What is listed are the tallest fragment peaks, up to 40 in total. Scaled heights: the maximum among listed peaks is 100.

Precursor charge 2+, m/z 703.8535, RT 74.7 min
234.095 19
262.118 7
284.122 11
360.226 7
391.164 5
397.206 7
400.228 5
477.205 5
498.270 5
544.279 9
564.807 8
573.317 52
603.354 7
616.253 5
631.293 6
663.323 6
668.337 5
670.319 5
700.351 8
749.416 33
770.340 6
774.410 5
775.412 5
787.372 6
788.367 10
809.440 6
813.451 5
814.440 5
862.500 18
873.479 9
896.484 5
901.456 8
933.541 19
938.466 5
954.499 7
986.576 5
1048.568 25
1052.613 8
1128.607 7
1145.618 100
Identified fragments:
- 749.416: y6
- 862.500: y7
- 933.541: y8
- 1048.568: y9
- 1145.618: y10
- 573.317: y10++
- 1128.607: y10-NH3
- 564.807: y10-NH3++
- 234.095: a2
- 262.118: internal FN
- 284.122: internal PDA
- 391.164: internal FNE
- 397.206: internal PDAL
- 544.279: internal PDALF
Peptide candidates:
- SC[Propionamide]PDALFNELVK (strong)
Modified residues: propionamide on C2 | Matched intensity: 67% | Bond coverage: 5 of 11 | Order not fixed by the main ion series: S1-C2, F7-K12

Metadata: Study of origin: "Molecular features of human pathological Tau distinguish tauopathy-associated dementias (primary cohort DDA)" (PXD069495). The material is from Homo sapiens. Experimental condition: material: cerebral cortex; clinical group: Alzheimer disease; extract: sarkosyl-insoluble fraction. The enzyme used for digestion was trypsin. The instrument used was timsTOF Pro.